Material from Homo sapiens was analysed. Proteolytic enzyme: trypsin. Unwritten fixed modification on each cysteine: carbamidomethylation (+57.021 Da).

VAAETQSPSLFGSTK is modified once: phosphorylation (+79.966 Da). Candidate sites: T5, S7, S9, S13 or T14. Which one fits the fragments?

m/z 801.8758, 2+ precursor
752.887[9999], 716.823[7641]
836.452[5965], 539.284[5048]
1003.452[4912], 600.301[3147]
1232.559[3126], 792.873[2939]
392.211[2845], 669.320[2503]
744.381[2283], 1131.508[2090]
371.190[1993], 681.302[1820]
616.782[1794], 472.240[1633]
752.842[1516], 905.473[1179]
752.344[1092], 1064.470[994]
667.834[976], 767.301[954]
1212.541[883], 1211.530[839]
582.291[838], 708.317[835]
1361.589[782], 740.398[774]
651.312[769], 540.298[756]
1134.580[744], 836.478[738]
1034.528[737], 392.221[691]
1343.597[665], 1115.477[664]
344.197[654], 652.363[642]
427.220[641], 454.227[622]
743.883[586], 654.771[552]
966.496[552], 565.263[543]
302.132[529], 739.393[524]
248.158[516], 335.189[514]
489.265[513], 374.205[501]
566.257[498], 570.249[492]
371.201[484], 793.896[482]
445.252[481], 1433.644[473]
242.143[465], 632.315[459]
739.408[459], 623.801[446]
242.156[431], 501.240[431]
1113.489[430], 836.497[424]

The site that agrees with b6 at 600.301, y9 at 1003.452 and y10 at 1131.508 is S7 and not T5. Ion(s) y7 at 739.393, b7 at 767.301 and y8 at 836.452: match for S7, no match for S9. The ion evidence from y4 at 392.211, y5 at 539.284 and y8 at 836.452 matches a modified S7 and not a modification on S13. Assigned site S7: VAAETQS[+79.9663]PSLFGSTK.

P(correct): 99%
Peaks accounted for:
y2	248.16
y3	335.19
b4	371.19
y4-H2O	374.21
y4	392.21
b5-H2O	454.23
b5	472.24
y5	539.28
y10^2	566.26
b6-H2O	582.29
b6	600.30
y11^2	616.78
y12-H3PO4^2	632.32
y6	652.36
y13-H3PO4^2	667.83
b7-H3PO4	669.32
y12^2	681.30
y13-NH3^2	708.32
y13^2	716.82
y7	739.39
y14^2	752.34
y14^2 isotope	752.84
precursor-H3PO4^2	752.89
b7	767.30
precursor-H2O^2	792.87
y8	836.45
y9-H3PO4	905.47
b10-H3PO4	966.50
y9	1003.45
b10	1064.47
y10-H2O	1113.49
y10	1131.51
y11-H3PO4	1134.58
b11	1211.53
b11 isotope	1212.54
y11	1232.56
y12-H2O	1343.60
y12	1361.59